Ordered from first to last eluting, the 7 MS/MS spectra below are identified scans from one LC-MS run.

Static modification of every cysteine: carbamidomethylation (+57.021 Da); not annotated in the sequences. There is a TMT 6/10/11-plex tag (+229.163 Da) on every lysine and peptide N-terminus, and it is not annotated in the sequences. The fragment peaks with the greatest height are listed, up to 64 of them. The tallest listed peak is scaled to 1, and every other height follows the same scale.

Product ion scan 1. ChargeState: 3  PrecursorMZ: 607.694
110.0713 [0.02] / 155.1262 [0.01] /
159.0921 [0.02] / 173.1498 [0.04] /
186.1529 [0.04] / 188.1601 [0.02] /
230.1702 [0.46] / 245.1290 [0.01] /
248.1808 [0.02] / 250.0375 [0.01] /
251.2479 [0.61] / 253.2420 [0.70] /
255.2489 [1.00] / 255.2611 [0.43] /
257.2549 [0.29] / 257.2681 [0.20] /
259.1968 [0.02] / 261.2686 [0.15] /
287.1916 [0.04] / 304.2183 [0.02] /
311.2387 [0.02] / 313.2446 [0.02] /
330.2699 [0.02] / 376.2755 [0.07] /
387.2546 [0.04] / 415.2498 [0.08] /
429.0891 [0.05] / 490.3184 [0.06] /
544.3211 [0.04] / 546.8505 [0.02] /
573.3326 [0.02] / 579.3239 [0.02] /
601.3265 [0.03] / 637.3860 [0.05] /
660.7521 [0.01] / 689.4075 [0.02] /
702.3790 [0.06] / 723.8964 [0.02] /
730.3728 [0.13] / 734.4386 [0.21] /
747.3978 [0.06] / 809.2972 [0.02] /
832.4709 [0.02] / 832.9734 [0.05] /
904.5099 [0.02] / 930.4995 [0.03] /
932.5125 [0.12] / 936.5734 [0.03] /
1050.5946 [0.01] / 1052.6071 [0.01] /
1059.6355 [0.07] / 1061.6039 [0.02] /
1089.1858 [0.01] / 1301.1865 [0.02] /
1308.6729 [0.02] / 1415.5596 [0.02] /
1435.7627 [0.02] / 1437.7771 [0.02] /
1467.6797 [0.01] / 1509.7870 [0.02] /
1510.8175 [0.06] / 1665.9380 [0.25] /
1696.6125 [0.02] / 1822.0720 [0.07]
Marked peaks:
  376.2755 y1 +K
  490.3184 y2 +N
  637.3860 y3 +F
  734.4386 y4 +P
  287.1916 b1 +G
  415.2498 b2 +Q
  601.3265 b3 +W
  730.3728 b4 +E
  544.3211 b5^2 +K
  259.1968 a1
  387.2546 a2
  573.3326 a3
  702.3790 a4
  159.0921 W immonium
  230.1702 tag ion
Putative peptide: GQWEKPFNK - 90%
Calculated mass: 1820.0553 Da | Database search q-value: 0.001 | Measured neutral mass: 1820.060 Da

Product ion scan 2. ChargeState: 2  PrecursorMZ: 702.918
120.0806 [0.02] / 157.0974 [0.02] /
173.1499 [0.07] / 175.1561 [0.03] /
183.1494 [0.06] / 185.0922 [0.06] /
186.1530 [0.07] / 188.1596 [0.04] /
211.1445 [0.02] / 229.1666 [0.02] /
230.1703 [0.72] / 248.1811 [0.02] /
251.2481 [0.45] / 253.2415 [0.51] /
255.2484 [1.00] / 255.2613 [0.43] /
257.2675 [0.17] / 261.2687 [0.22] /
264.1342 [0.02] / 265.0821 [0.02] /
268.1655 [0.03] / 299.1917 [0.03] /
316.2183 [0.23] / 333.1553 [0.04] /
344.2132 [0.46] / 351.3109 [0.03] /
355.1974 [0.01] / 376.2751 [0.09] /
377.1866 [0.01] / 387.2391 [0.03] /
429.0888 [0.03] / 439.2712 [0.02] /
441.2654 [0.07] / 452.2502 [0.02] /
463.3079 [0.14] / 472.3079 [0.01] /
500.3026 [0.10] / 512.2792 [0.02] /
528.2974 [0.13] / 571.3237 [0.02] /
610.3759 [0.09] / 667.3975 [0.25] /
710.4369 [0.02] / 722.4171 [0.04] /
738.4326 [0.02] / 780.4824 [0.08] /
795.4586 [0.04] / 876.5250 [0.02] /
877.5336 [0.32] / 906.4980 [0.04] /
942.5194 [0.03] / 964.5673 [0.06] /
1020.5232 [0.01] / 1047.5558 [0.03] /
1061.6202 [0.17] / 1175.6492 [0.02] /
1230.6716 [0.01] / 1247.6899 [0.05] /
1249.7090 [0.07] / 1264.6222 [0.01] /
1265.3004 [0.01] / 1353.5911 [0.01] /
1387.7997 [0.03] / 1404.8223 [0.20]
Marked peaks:
  376.2751 y1 +K
  463.3079 y2 +S
  610.3759 y3 +F
  667.3975 y4 +G
  780.4824 y5 +L
  877.5336 y6 +P
  439.2712 y6^2
  964.5673 y7 +S
  1061.6202 y8 +P
  344.2132 b1 +N
  441.2654 b2 +P
  528.2974 b3 +S
  738.4326 b5 +PL
  795.4586 b6 +G
  942.5194 b7 +F
  316.2183 a1
  500.3026 a3
  710.4369 a5
  1404.8223 prec
  268.1655 int PLG
  355.1974 int SPLG
  452.2502 int PSPLG
  120.0806 F immonium
  230.1703 tag ion
Putative peptide: NPSPLGFSK - 99%
Calculated mass: 1403.8178 Da | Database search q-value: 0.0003 | Measured neutral mass: 1403.821 Da

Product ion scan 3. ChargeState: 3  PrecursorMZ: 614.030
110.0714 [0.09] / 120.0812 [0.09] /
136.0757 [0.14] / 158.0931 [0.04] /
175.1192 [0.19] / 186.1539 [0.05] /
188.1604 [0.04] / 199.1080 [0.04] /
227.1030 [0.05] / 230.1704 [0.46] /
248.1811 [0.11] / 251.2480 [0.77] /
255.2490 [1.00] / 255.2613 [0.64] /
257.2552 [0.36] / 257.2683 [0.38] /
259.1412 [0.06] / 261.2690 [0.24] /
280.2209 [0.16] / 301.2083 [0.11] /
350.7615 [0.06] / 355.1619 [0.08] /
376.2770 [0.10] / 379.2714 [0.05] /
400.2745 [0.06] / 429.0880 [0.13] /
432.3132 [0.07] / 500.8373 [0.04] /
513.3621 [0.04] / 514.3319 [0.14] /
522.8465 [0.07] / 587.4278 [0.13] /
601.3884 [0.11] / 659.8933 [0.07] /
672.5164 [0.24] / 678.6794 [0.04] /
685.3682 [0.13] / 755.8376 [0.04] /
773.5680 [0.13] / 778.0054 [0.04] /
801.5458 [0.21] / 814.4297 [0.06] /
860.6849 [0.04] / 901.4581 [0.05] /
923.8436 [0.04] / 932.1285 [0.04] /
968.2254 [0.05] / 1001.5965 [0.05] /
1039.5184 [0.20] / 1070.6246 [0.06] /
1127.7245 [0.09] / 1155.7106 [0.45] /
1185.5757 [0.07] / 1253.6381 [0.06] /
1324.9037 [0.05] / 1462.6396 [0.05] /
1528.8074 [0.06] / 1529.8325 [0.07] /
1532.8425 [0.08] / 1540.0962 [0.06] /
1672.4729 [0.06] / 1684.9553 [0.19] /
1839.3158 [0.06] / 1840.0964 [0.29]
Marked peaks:
  175.1192 y1 +R
  685.3682 y5
  1039.5184 y8 +PEQ
  1253.6381 y10 +LT
  587.4278 b1 +K
  350.7615 b2^2 +L
  514.3319 b5^2 +TPE
  1155.7106 b6 +Q
  659.8933 b7^2 +Y
  158.0931 y1-NH3
  259.1412 y2-NH3
  672.5164 a2
  773.5680 a3
  1127.7245 a6
  355.1619 int PEQ
  120.0812 F immonium
  136.0757 Y immonium
  230.1704 tag ion
Putative peptide: KLTPEQYFVTR - 99%
Calculated mass: 1839.0660 Da | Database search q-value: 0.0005 | Measured neutral mass: 1839.068 Da

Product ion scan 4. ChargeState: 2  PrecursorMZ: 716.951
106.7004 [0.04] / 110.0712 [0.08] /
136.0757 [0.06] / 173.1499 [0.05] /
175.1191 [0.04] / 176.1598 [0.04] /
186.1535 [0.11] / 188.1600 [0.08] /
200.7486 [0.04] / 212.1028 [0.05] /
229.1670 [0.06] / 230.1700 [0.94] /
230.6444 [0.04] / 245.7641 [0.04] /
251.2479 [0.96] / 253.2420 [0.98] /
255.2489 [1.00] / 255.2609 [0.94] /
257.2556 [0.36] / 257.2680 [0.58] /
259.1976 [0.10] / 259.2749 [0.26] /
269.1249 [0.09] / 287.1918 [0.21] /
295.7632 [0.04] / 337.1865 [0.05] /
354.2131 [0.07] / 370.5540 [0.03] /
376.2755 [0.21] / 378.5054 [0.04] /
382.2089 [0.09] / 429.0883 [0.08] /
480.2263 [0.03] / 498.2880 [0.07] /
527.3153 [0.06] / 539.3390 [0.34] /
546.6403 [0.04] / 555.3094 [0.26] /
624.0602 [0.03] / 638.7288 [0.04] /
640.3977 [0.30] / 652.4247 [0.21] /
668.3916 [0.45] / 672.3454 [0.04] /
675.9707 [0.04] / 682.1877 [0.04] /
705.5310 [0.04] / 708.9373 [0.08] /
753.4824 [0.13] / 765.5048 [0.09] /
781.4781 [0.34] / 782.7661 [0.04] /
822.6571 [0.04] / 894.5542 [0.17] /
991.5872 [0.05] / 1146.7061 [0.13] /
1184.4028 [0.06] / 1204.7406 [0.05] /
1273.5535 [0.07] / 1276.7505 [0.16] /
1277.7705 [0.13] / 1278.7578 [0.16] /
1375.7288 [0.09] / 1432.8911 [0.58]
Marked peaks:
  376.2755 y1 +K
  539.3390 y2 +Y
  652.4247 y3 +I
  765.5048 y4 +L
  1146.7061 y8
  287.1918 b1 +G
  498.2880 b3 +PN
  555.3094 b4 +G
  668.3916 b5 +L
  781.4781 b6 +L
  894.5542 b7 +I
  259.1976 a1
  527.3153 a4
  640.3977 a5
  753.4824 a6
  1432.8911 prec
  269.1249 int PNG
  382.2089 int PNGL
  136.0757 Y immonium
  230.1700 tag ion
Putative peptide: GPNGLLIYK - 99%
Calculated mass: 1431.8855 Da | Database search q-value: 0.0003 | Measured neutral mass: 1431.887 Da

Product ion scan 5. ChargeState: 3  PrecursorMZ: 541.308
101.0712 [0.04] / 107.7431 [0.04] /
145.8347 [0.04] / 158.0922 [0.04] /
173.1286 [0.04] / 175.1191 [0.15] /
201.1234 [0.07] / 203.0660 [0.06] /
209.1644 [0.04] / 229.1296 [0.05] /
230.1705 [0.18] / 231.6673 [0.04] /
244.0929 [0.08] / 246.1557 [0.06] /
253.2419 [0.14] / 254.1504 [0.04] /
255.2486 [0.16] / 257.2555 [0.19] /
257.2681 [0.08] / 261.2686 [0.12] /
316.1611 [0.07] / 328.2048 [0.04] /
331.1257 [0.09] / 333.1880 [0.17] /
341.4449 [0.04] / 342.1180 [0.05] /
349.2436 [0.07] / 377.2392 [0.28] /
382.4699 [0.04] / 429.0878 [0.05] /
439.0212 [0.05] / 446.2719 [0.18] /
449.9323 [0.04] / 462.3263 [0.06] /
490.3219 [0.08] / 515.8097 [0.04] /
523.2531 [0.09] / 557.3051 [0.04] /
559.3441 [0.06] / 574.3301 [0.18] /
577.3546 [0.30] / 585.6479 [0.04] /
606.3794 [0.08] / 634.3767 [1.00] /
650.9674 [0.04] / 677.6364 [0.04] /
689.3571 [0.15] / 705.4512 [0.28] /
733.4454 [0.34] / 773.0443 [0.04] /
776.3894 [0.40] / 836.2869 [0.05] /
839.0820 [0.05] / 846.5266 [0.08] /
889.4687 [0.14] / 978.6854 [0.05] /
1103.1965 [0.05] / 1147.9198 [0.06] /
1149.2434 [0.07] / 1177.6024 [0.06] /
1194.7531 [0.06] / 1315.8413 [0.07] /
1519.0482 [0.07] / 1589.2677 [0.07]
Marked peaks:
  175.1191 y1 +R
  246.1557 y2 +A
  333.1880 y3 +S
  446.2719 y4 +I
  574.3301 y5 +Q
  689.3571 y6 +D
  776.3894 y7 +S
  889.4687 y8 +L
  377.2392 b1 +F
  490.3219 b2 +I
  577.3546 b3 +S
  634.3767 b4 +G
  733.4454 b5 +V
  846.5266 b6 +L
  158.0922 y1-NH3
  229.1296 y2-NH3
  316.1611 y3-NH3
  557.3051 y5-NH3
  559.3441 b3-H2O
  349.2436 a1
  462.3263 a2
  606.3794 a4
  705.4512 a5
  173.1286 int IS-CO
  201.1234 int IS
  203.0660 int SD
  244.0929 int DQ
  331.1257 int SDQ
  101.0712 Q immonium
  230.1705 tag ion
Putative peptide: FISGVLSDQISAR - 99%
Calculated mass: 1620.9038 Da | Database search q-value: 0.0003 | Measured neutral mass: 1620.902 Da

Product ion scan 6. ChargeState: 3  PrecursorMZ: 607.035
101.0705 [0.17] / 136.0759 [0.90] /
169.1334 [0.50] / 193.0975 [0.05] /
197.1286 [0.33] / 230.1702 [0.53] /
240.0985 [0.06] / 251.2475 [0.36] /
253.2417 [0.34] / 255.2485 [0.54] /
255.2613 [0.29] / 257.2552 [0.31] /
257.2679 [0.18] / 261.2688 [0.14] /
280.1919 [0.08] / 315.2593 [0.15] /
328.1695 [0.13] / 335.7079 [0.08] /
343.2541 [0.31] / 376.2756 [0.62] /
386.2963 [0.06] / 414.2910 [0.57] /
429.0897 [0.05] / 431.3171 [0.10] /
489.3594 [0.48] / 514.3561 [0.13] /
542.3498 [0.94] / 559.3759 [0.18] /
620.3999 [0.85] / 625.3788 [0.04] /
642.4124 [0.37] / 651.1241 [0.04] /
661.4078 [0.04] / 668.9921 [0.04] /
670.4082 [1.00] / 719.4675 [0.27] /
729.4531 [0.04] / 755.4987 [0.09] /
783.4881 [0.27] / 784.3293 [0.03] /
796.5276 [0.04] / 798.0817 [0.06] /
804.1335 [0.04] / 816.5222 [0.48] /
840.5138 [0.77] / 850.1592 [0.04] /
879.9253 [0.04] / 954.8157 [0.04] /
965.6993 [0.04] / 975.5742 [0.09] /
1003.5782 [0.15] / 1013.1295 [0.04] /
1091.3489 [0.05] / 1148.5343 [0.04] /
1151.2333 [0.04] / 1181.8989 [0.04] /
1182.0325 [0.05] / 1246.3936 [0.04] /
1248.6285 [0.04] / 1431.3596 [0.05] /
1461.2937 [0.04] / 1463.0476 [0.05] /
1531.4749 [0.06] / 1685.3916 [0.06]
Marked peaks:
  376.2756 y1 +K
  489.3594 y2 +I
  620.3999 y3 +M
  719.4675 y4 +V
  816.5222 y5 +P
  343.2541 b1 +I
  414.2910 b2 +A
  542.3498 b3 +Q
  670.4082 b4 +Q
  783.4881 b5 +I
  840.5138 b6 +G
  1003.5782 b7 +Y
  315.2593 a1
  386.2963 a2
  514.3561 a3
  642.4124 a4
  755.4987 a5
  169.1334 int PV-CO
  197.1286 int PV
  328.1695 int PVM
  101.0705 Q immonium
  136.0759 Y immonium
  230.1702 tag ion
Putative peptide: IAQQIGYPVMIK - 99%
Calculated mass: 1818.0843 Da | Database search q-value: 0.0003 | Measured neutral mass: 1818.083 Da

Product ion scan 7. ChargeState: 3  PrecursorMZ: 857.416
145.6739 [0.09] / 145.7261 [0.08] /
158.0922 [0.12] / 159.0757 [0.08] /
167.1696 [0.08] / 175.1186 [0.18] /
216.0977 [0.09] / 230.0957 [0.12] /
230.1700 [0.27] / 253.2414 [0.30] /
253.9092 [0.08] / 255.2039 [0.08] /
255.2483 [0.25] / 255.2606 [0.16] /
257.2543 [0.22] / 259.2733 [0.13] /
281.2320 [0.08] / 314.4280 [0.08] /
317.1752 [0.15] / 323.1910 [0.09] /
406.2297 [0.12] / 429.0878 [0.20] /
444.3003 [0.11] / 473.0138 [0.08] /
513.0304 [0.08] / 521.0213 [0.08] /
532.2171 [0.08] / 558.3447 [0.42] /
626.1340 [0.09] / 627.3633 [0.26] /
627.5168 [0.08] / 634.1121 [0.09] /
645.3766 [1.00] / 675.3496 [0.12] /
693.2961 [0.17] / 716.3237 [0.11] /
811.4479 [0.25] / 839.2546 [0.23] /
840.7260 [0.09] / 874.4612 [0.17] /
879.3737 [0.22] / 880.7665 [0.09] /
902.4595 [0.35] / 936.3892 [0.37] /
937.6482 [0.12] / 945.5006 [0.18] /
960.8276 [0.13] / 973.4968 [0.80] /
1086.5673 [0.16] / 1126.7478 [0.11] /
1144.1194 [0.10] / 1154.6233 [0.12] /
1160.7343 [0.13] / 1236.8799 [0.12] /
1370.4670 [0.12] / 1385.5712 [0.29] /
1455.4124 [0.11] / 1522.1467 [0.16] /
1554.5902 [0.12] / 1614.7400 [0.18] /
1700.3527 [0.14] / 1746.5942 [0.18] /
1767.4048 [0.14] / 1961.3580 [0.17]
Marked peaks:
  175.1186 y1 +R
  693.2961 y6
  879.3737 y7 +W
  936.3892 y8 +G
  1385.5712 y12
  444.3003 b2 +LT
  558.3447 b3 +N
  645.3766 b4 +S
  902.4595 b6 +PC
  973.4968 b7 +A
  1086.5673 b8 +L
  158.0922 y1-NH3
  532.2171 y4-NH3
  627.3633 b4-H2O
  874.4612 a6
  945.5006 a7
  159.0757 int AS
  216.0977 int TN
  230.1700 tag ion
Putative peptide: LTNSPCALVASQYGWSGNMER - 99%
Calculated mass: 2569.2256 Da | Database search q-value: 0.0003 | Measured neutral mass: 2569.226 Da

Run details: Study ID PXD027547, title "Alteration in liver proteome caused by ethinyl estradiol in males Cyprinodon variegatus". The sample analysed here came from Cyprinodon variegatus. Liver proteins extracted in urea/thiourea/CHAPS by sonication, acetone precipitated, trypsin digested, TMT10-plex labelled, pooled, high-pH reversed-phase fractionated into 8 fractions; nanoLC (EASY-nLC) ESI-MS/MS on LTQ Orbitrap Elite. Recorded for this sample: run type: fraction series; material: liver; sex: male; TMT mix: 5 ethinyl estradiol 100 ng/L pools and 5 solvent control (DMSO) pools; time: 7 days exposure. The protease used was trypsin. Instrument used: LTQ Orbitrap Elite.